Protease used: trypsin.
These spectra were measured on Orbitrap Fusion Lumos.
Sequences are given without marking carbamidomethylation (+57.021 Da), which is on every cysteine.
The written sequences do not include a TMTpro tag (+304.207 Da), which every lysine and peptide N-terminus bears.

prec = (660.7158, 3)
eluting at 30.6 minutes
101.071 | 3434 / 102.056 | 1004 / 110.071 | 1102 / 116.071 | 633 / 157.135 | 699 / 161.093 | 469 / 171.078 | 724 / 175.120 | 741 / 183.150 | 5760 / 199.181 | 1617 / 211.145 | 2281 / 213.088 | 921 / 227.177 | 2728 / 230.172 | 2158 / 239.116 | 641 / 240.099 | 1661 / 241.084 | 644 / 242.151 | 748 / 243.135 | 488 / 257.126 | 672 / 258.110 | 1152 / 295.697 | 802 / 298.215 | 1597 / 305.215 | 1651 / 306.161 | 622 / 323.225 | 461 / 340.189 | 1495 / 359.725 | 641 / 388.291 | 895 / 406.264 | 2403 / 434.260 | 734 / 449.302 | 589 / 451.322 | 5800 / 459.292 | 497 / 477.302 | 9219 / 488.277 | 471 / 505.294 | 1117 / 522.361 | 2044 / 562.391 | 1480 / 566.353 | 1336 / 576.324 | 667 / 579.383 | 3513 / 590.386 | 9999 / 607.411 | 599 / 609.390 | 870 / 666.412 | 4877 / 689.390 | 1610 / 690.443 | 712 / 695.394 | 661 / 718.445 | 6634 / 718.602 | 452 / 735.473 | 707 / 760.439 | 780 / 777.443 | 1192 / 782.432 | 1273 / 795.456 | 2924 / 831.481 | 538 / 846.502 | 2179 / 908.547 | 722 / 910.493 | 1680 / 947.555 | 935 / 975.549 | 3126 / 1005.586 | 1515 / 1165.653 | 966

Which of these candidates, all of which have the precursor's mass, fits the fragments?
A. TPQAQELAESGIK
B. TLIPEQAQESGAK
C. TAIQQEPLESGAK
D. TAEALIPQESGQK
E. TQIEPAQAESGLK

Candidate C. Matching the b and y ions to the spectrum gives 3 for A, 6 for B, 13 for C, 4 for D and 3 for E.

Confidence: 99%
Assigned peaks: y1 451.322, y2 522.361, y3 579.383, y4 666.412, y5 795.456, y6 908.547, y7 1005.586, b1 406.264, b2 477.302, b3 590.386, b4 718.445, b5 846.502, b6 975.549, y5-H2O 777.443, b2-H2O 459.292, a2 449.302, a3 562.391, a6 947.555, internal PL-CO 183.150, internal PL 211.145, internal QE-H2O 240.099, internal IQ 242.151, internal LE 243.135, internal QQ 257.126, internal QE 258.110, internal EPL 340.189, immonium Q 101.071, immonium E 102.056, whole tag 305.215